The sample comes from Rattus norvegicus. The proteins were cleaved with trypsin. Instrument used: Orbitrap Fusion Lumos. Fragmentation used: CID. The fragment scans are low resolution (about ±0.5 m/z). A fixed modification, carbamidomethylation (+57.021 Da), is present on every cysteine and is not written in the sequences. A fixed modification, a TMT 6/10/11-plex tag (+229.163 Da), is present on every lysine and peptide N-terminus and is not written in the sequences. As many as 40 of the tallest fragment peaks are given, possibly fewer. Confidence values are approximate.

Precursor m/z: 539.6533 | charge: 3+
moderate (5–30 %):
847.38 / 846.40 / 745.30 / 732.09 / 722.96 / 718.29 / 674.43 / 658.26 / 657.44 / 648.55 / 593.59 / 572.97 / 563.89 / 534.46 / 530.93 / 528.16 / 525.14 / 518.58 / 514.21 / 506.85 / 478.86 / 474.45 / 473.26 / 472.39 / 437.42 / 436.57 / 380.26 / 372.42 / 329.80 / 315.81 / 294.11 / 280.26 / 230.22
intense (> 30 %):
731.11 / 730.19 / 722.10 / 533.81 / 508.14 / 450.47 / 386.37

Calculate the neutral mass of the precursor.
It comes to 1615.938 Da, via (m/z − 1.00728) × 3.

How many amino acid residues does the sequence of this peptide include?
It contains 11 residues.

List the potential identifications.
KAIQGAGTQER [very strong]

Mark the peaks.
294.11 is b1 2+ | 329.80 is b2 2+ | 386.37 is b3 2+ | 450.47 is b4 2+ | 478.86 is b5 2+ | 506.85 is y10-H2O 2+ | 514.21 is b6 2+ | 533.81 is precursor-H2O 3+ | 593.59 is b8 2+ | 648.55 is b9-H2O 2+ | 657.44 is b9 2+ | 718.29 is y7 | 722.10 is b10 2+ | 846.40 is y8 | 847.38 is y8 isotope

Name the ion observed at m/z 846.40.
The ion y8 gives the peak at m/z 846.40; it corresponds to the last 8 residues (QGAGTQER), charge 1+.

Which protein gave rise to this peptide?
Annexin (Anxa7, F7F6D1), residues 277 to 287.

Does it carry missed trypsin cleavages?
1, located after K1.